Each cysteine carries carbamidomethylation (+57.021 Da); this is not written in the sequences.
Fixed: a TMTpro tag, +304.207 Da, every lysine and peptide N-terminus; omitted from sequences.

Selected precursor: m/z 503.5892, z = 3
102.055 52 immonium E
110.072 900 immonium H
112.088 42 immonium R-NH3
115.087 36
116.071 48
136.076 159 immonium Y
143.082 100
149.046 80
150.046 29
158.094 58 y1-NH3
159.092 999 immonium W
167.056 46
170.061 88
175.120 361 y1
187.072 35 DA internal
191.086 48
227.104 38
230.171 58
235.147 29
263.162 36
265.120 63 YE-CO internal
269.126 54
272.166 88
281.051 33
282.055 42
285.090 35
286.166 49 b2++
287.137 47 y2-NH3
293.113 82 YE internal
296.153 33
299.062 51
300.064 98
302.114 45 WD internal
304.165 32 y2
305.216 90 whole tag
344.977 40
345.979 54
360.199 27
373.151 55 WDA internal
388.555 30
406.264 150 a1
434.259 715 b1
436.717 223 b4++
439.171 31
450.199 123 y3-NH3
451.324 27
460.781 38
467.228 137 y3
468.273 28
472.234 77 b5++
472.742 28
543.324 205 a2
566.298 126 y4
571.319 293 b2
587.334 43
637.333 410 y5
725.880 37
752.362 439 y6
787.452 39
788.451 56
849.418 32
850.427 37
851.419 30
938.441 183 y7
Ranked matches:
* EHWDAVYER [99%]
Theoretical neutral mass: 1507.7380 Da | Mass error: +5.1 ppm | Share of listed intensity explained: 79% | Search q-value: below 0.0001 | From protein: EEF1A lysine methyltransferase 2 (Eef1akmt2, Q9D853) | Residues: 36-44 | Stretches of unproven order: none

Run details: Sample source (organism): Mus musculus. Experimental condition: material: medial prefrontal cortex. Digested with trypsin. The instrument in this experiment was Orbitrap Fusion Lumos.